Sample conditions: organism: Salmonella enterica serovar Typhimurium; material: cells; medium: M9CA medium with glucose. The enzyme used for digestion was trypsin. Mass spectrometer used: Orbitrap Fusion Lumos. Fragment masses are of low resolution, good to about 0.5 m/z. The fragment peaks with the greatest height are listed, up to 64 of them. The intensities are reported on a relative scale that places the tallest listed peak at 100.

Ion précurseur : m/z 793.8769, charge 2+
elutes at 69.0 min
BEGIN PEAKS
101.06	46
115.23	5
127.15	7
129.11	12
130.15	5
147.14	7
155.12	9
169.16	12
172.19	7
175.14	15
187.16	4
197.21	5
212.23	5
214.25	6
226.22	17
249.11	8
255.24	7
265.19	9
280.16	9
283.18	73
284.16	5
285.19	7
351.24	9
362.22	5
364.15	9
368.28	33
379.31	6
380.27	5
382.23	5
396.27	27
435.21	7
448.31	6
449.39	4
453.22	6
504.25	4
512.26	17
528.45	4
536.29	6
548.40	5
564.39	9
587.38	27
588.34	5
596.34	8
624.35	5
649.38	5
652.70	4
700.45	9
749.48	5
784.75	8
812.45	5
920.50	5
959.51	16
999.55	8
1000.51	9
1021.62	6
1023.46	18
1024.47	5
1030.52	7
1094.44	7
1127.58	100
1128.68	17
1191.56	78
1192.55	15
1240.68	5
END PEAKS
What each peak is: a2 = 127.15, b2 = 155.12, y1 = 175.14, a3 = 255.24, b3-H2O = 265.19, b3 = 283.18, a4 = 368.28, b4-NH3 = 379.31, b4 = 396.27, y8^2 = 512.26, a6 = 536.29, b6 = 564.39, y10-H2O^2 = 587.38, y10^2 = 596.34, y6 = 812.45, y8 = 1023.46, y8 isotope = 1024.47, y9 = 1094.44, y10 = 1191.56, y10 isotope = 1192.55
Peptide: GPQLPAPNMLM[Oxidation]MDR
Posterior probability: 35%
Alternatives: GPQLPAPNM[Oxidation]LMMDR (prob. 30%); GPQLPAPNMLMM[Oxidation]DR (prob. 30%)
Too few site-determining ions to place the modification firmly.